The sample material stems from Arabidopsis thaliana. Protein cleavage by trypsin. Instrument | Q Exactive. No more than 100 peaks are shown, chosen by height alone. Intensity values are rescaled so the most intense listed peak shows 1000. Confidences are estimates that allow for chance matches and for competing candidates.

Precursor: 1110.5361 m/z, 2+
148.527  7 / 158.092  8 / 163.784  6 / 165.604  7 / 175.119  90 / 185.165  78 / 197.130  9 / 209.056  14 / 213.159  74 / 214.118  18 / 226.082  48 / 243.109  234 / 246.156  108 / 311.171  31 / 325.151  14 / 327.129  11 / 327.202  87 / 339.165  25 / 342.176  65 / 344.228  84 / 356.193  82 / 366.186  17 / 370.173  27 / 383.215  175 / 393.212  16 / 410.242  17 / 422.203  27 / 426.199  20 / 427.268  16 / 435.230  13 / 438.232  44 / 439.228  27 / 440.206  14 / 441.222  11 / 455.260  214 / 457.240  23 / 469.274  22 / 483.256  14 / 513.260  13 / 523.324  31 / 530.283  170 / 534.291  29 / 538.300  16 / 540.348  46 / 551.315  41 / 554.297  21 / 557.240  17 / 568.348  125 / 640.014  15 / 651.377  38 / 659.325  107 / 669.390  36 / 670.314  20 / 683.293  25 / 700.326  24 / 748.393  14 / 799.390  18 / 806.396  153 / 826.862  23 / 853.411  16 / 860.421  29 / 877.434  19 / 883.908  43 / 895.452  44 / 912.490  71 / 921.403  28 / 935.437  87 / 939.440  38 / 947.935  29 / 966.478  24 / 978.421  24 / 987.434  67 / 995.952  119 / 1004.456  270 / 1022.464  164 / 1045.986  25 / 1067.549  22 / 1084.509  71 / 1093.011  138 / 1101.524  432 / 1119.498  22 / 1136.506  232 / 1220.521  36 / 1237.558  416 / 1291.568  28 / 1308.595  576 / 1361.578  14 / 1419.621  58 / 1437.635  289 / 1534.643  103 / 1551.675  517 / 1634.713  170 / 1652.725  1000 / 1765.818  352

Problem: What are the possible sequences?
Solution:
  IVNQLTNEATNSEFEFHAR [near certain, 99%]

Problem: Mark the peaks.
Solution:
mz,ion
1652.725,y14+
1308.595,y11+
1551.675,y13+
1101.524,parent-H2O++
1237.558,y10+
1765.818,y15+
1437.635,y12+
1004.456,y17++
243.109,int NQ
1136.506,y9+
455.260,b4+
383.215,y3+
530.283,y4+
1634.713,y14-H2O+
1022.464,y8+
806.396,y6+
568.348,b5+
995.952,y17-NH3++
246.156,y2+
659.325,y5+
1534.643,y13-NH3+
175.119,y1+
935.437,y7+
327.202,b3+
356.193,int NQL
185.165,a2+
213.159,b2+
342.176,int VNQ
1419.621,y12-H2O+
540.348,a5+
438.232,b4-NH3+
895.452,b8-NH3+
551.315,b5-NH3+
651.377,b6-H2O+
1220.521,y10-NH3+
669.390,b6+
1291.568,y11-NH3+
966.478,b9-NH3+
457.240,int NQLT
826.862,y14++
214.118,int VN
366.186,y3-NH3+
427.268,a4+
513.260,y4-NH3+
158.092,y1-NH3+

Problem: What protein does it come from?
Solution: SH3 domain-containing protein (TASH3, F4IL68), residues 209 to 227; number of other genes with the same peptide: 3.

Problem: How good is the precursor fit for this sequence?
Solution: The computed m/z is 1110.5376; the error is therefore -1.4 ppm.

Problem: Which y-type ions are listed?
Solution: y1, y2, y3, y4, y5, y6, y7, y8, y9, y10, y11, y12, y13, y14, y15 and y17.